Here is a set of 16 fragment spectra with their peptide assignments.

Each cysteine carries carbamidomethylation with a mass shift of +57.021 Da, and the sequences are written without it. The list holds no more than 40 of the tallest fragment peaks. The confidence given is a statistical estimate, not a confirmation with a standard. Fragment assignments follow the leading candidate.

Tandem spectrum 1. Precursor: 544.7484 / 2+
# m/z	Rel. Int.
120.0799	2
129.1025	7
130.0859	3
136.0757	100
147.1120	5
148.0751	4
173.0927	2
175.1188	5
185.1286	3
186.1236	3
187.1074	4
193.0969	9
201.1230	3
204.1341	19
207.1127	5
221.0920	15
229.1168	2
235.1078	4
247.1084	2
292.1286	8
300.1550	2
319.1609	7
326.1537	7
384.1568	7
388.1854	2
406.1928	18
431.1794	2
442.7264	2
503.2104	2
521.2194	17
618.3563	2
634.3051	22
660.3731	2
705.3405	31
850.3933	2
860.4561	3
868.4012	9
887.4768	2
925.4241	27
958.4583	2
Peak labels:
y1-H2O	129.10
y1-NH3	130.09
Imm-Y	136.08
y1	147.11
int(AL)	185.13
y2-H2O	186.12
y2-NH3	187.11
a2	193.10
int(LD-CO)	201.12
y2	204.13
int(YA-CO)	207.11
b2	221.09
int(LD)	229.12
int(YA)	235.11
int(GYA)	292.13
int(ALD)	300.16
y3	319.16
b3	384.16
y4-H2O	388.19
y4	406.19
int(LDSD)	431.18
y5-H2O	503.21
y5	521.22
y6	634.31
y7	705.34
y8-H2O	850.39
y8	868.40
y9	925.42
Assignment: YGYALDSDGK (near certain, 99%)
Modifications: none
Share of listed intensity explained: 91%
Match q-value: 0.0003
Neutral mass: 1087.482 Da

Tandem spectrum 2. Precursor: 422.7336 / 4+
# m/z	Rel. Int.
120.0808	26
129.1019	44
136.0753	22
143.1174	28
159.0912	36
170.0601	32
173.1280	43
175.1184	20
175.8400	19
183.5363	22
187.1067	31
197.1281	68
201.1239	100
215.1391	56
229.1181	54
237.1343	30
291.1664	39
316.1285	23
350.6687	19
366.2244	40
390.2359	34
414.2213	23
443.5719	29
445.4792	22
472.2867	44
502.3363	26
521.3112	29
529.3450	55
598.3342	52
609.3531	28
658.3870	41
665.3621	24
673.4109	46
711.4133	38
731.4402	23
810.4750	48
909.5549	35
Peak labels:
y1-H2O	129.10
y2-NH3	187.11
a2	201.12
b2	229.12
y3	291.17
y4	390.24
y6	598.33
y12^2+	609.35
y13-NH3^2+	665.36
y7	711.41
y8	810.48
y9	909.55
Assignment: VELENGHVVLAHVSGK (near certain, 99%)
Modifications: none
Share of listed intensity explained: 39%
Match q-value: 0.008
Neutral mass: 1686.905 Da

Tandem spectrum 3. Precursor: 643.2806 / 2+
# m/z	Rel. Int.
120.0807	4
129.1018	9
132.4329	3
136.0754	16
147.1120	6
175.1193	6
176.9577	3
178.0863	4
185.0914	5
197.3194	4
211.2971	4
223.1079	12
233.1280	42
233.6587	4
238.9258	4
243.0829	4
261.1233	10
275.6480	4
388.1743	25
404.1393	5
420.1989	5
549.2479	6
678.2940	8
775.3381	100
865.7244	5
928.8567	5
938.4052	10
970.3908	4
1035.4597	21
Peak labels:
Imm-Y	136.08
y1	175.12
int(SP)	185.09
a2	223.11
int(PY-CO)	233.13
int(PY)	261.12
y6^2+	388.17
y3	420.20
y4	549.25
y5	678.29
y6	775.34
y7	938.41
y8	1035.46
Assignment: YSPYPEEMNR (near certain, 99%)
Modifications: none
Share of listed intensity explained: 79%
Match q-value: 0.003
Neutral mass: 1284.547 Da

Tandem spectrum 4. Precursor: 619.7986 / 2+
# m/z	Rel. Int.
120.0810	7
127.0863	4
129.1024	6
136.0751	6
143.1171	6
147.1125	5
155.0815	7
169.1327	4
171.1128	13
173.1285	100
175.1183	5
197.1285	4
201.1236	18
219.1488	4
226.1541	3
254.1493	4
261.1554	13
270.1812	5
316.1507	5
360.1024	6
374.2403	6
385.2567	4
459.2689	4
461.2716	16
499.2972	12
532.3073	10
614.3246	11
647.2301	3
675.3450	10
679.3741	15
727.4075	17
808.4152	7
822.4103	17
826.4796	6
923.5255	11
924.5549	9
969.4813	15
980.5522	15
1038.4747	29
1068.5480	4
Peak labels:
Imm-F	120.08
y1-H2O	129.10
y1	147.11
a2	173.13
b2	201.12
y2	261.16
b3	316.15
int(DDE)	360.10
y3	374.24
y4	461.27
y5	532.31
y6	679.37
y7	808.42
y9	1038.47
Assignment: SLDDEFASLNK (near certain, 99%)
Modifications: none
Share of listed intensity explained: 55%
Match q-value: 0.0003
Neutral mass: 1237.583 Da

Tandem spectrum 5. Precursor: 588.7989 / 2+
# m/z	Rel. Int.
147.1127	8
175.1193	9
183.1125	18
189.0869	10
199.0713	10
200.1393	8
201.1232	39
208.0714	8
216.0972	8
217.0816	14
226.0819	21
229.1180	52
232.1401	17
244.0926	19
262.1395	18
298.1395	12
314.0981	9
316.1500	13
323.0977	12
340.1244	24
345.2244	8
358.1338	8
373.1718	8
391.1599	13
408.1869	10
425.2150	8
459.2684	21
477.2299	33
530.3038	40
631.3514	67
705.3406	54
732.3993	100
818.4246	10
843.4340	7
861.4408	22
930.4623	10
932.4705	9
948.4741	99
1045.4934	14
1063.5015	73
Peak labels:
y1	175.12
int(SE-CO)	189.09
int(SE-H2O)	199.07
a2	201.12
int(SE)	217.08
b2	229.12
y2	232.14
b3-H2O	298.14
b3	316.15
y3	345.22
y4	459.27
y5	530.30
y6	631.35
y7	732.40
y8-H2O	843.43
y8	861.44
y9-H2O	930.46
y9	948.47
y10-H2O	1045.49
y10	1063.50
Assignment: IDSETTANIGR (near certain, 99%)
Modifications: none
Share of listed intensity explained: 68%
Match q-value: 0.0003
Neutral mass: 1175.583 Da

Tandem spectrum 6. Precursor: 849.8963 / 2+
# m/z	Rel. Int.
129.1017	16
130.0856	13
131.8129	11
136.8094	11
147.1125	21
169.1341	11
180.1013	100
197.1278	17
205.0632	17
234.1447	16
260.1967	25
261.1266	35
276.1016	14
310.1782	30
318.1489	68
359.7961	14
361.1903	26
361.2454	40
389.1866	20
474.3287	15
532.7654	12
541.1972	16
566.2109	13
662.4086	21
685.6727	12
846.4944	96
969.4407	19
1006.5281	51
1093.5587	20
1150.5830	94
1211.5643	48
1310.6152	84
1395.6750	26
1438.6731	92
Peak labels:
y1-H2O	129.10
y1-NH3	130.09
y1	147.11
b2-CH4SO	197.13
int(M(+15.99)G)	205.06
y2	260.20
b2	261.13
int(M(+15.99)GA)	276.10
b3	318.15
a4	361.19
y3	361.25
b4	389.19
y4	474.33
y6	662.41
y8	846.49
y9	1006.53
y10	1093.56
y11	1150.58
y12	1310.62
y14	1438.67
Assignment: LM(+15.99)GACGSCPSSTITLK (near certain, 99%)
Modifications: oxidation on M2
Share of listed intensity explained: 70%
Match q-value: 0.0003
Neutral mass: 1697.778 Da

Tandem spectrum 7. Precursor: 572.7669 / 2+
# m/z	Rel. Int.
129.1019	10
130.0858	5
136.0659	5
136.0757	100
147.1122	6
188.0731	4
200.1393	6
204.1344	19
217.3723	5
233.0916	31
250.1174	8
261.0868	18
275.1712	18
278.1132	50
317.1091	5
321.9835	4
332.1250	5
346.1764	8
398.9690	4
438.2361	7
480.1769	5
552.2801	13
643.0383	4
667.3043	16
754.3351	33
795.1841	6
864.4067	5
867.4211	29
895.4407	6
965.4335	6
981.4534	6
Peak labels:
y1-H2O	129.10
y1-NH3	130.09
Imm-Y	136.08
y1	147.11
y2	204.13
a2	250.12
b2-NH3	261.09
y3	275.17
b2	278.11
int(SDN)	317.11
y4	438.24
y5	552.28
y6	667.30
y7	754.34
y8	867.42
y9	981.45
Assignment: YNLSDNYAGK (near certain, 99%)
Modifications: none
Share of listed intensity explained: 77%
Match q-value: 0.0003
Neutral mass: 1143.519 Da

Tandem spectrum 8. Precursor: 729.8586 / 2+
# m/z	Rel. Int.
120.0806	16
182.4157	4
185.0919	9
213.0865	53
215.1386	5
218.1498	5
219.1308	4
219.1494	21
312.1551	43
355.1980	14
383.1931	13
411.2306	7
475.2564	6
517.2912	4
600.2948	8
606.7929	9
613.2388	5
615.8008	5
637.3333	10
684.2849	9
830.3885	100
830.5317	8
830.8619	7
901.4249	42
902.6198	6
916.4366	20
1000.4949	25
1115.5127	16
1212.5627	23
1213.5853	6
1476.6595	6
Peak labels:
Imm-F	120.08
int(PD-CO)	185.09
int(PD)	213.09
y2	218.15
a2	219.15
int(PDV)	312.16
int(PDVA)	383.19
y4	475.26
y11^2+	606.79
int(PEEQEA)	684.28
y7	830.39
y8	901.42
y9	1000.49
y10	1115.51
y11	1212.56
Assignment: VFPDVAPEEQEAK (near certain, 99%)
Modifications: none
Share of listed intensity explained: 76%
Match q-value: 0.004
Neutral mass: 1457.703 Da

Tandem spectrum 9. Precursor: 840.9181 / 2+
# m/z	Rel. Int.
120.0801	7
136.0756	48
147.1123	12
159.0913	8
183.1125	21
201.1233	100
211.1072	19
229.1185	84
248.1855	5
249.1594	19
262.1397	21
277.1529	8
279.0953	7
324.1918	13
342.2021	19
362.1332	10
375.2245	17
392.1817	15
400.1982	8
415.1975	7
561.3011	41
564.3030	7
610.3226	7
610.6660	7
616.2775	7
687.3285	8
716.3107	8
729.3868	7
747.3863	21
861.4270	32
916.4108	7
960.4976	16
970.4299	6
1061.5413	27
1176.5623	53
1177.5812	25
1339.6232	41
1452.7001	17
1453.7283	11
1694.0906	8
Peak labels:
Imm-Y	136.08
y1	147.11
Imm-W	159.09
a2	201.12
b2-H2O	211.11
b2	229.12
int(LY-CO)	249.16
y2	262.14
int(LY)	277.15
int(YD)	279.10
b3-H2O	324.19
b3	342.20
y3	375.22
int(LYD)	392.18
int(VNW)	400.20
int(WLD)	415.20
y4	561.30
y5	747.39
y6	861.43
y7	960.50
y8	1061.54
y9	1176.56
y10	1339.62
y11	1452.70
Assignment: EVLYDTVNWWLDK (near certain, 99%)
Modifications: none
Share of listed intensity explained: 81%
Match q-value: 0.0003
Neutral mass: 1679.822 Da

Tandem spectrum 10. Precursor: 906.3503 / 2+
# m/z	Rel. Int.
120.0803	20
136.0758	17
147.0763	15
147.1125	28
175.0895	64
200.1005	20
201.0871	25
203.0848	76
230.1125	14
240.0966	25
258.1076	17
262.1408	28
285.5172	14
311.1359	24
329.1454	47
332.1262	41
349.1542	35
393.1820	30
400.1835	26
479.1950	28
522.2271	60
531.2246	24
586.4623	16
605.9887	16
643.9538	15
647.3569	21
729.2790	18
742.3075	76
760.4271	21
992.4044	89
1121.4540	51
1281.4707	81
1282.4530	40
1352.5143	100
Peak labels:
Imm-Y	136.08
y1	147.11
a2	175.09
int(AE)	201.09
b2	203.08
int(EQ-CO)	230.11
int(EQ-H2O)	240.10
int(EQ)	258.11
y2	262.14
int(AEQ-H2O)	311.14
int(AEQ)	329.15
b3	332.13
y3	393.18
int(AEQA)	400.18
y4	522.23
b5	531.22
y6	742.31
y8	992.40
y9	1121.45
y10	1281.47
y11	1352.51
Assignment: MAEQACESYGYEMDK (near certain, 99%)
Modifications: only the fixed ones
Share of listed intensity explained: 77%
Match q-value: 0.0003
Neutral mass: 1810.686 Da

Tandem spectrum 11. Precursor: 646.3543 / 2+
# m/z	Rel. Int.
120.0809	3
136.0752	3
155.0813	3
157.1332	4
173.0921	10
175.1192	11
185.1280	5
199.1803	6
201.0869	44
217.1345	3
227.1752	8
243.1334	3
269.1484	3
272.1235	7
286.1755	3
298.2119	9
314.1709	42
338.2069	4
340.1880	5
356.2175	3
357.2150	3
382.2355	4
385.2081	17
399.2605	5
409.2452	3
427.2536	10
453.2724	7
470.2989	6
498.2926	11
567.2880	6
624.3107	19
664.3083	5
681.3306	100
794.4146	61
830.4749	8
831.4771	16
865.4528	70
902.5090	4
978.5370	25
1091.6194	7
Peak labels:
Imm-Y	136.08
int(LA-CO)	157.13
a2	173.09
y1	175.12
int(LA)	185.13
int(LL-CO)	199.18
b2	201.09
int(LL)	227.18
int(EL)	243.13
a3	286.18
int(LLA)	298.21
b3	314.17
int(ELL-H2O)	338.21
int(ELL)	356.22
a4	399.26
b4-H2O	409.25
b4	427.25
a5	470.30
b5	498.29
y5	567.29
y6	624.31
y7-NH3	664.31
y7	681.33
y8	794.41
y9	865.45
y10	978.54
y11	1091.62
Assignment: AELLAIGGGTYAR (near certain, 99%)
Modifications: none
Share of listed intensity explained: 85%
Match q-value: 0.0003
Neutral mass: 1290.694 Da

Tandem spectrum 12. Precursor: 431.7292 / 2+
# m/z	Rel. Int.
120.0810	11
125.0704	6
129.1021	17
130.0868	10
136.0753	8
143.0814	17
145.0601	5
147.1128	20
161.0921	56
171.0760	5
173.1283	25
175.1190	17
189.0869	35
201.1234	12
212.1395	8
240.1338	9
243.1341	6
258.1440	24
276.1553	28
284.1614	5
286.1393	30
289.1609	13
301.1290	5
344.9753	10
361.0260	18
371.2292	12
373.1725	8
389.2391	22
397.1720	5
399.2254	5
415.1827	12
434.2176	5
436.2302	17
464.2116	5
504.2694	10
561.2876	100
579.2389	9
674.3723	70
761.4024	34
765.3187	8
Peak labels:
y1-H2O	129.10
y1-NH3	130.09
y1	147.11
a2	161.09
b2-H2O	171.08
int(SI-CO)	173.13
b2	189.09
int(SI)	201.12
int(IE)	243.13
y2-H2O	258.14
y2	276.16
b3-H2O	284.16
int(IGD)	286.14
y3-H2O	371.23
int(SIGD)	373.17
y3	389.24
int(IGDI)	399.23
int(GDIE)	415.18
y4	504.27
y5	561.29
y6	674.37
y7	761.40
Assignment: TSIGDIEK (near certain, 99%)
Modifications: none
Share of listed intensity explained: 76%
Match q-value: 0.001
Neutral mass: 861.444 Da

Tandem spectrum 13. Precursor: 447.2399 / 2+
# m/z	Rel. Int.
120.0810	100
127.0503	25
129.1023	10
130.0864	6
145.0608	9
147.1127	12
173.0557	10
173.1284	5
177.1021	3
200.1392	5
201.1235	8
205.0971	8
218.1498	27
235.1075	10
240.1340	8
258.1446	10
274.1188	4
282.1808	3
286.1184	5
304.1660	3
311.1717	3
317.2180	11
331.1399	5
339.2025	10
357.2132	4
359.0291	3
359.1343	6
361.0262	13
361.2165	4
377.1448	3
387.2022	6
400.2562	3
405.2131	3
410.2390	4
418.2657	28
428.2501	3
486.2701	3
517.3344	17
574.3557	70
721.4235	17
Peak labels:
Imm-F	120.08
y1-H2O	129.10
y1-NH3	130.09
a2	145.06
y1	147.11
b2	173.06
int(FG-CO)	177.10
y2-H2O	200.14
y2-NH3	201.12
int(FG)	205.10
y2	218.15
int(GVT-H2O)	240.13
int(GVT)	258.14
int(FGV)	304.17
y3	317.22
int(GVTV)	357.21
b4-H2O	359.13
y7^2+	361.22
b4	377.14
y4-H2O	400.26
int(FGVT)	405.21
y4	418.27
y5	517.33
y6	574.36
y7	721.42
Assignment: GDFGVTVAK (near certain, 99%)
Modifications: none
Share of listed intensity explained: 79%
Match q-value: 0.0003
Neutral mass: 892.465 Da

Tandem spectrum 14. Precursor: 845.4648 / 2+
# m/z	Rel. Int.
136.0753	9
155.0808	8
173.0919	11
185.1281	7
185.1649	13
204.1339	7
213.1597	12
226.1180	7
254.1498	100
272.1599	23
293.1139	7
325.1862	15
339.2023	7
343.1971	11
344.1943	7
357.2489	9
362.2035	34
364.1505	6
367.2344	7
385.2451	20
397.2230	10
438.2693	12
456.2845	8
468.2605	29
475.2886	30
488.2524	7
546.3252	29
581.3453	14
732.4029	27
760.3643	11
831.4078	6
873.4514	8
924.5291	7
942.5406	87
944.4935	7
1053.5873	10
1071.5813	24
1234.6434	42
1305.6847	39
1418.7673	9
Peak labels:
Imm-Y	136.08
b2-H2O	155.08
b2	173.09
int(IA)	185.13
int(VI-CO)	185.16
y2	204.13
int(VI)	213.16
b3-H2O	254.15
b3	272.16
int(YE)	293.11
int(AIGT)	343.20
y4-H2O	344.19
a4	357.25
y4	362.20
int(AYE)	364.15
b4-H2O	367.23
b4	385.25
int(PIW)	397.22
b5-H2O	438.27
b5	456.28
int(PIWA)	468.26
y5	475.29
y6	546.33
int(PIWAI)	581.35
y7	732.40
y9-H2O	924.53
y9	942.54
y10	1071.58
y11	1234.64
y12	1305.68
y13	1418.77
Assignment: ATVIAYEPIWAIGTGK (near certain, 99%)
Modifications: none
Share of listed intensity explained: 90%
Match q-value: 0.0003
Neutral mass: 1688.915 Da

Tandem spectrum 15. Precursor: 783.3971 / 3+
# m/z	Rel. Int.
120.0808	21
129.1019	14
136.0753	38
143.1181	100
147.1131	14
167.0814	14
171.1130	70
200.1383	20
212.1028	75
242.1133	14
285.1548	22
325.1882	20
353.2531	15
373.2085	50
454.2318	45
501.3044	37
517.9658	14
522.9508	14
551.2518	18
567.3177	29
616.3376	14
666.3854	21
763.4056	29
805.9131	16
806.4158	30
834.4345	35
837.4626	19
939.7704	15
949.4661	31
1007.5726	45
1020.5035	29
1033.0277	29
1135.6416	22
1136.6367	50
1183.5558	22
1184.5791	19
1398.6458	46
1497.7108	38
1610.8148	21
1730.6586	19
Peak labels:
Imm-F	120.08
y1-H2O	129.10
Imm-Y	136.08
a2	143.12
y1	147.11
b2	171.11
int(NP)	212.10
b3	285.15
int(PNI)	325.19
y3	373.21
int(PNIE)	454.23
y4	501.30
int(PNIEI)	567.32
y5	616.34
int(PNIEIV)	666.39
y6	763.41
y14^2+	805.91
y14^2+ isotope	806.42
y7	834.43
y8	949.47
y9	1020.50
y10	1183.56
y12	1398.65
y13	1497.71
y14	1610.81
Assignment: AVNPNIEIVSQYADAFDKPEK (near certain, 99%)
Modifications: none
Share of listed intensity explained: 73%
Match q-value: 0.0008
Neutral mass: 2347.169 Da

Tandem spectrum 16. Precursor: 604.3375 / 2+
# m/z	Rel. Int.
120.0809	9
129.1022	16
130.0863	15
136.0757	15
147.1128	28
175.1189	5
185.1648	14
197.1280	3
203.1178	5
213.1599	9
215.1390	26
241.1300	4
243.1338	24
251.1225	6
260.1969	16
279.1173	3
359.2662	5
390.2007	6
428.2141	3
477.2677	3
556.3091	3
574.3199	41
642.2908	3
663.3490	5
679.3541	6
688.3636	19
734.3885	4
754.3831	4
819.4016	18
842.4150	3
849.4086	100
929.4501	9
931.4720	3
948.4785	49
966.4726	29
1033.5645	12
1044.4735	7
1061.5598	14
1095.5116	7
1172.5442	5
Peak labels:
y1-H2O	129.10
y1-NH3	130.09
Imm-Y	136.08
y1	147.11
int(VI-CO)	185.16
int(VI)	213.16
int(EI-CO)	215.14
b2-NH3	241.13
int(EI)	243.13
y2	260.20
y3	359.27
b5	663.35
b6	734.39
b7	849.41
b8	948.48
a9	1033.56
b9	1061.56
Assignment: TREIYADVIK (near certain, 99%)
Modifications: none
Share of listed intensity explained: 64%
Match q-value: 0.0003
Neutral mass: 1206.660 Da

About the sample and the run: Proteins were digested with trypsin. The spectra come from Q Exactive HF, and fragmentation was by HCD.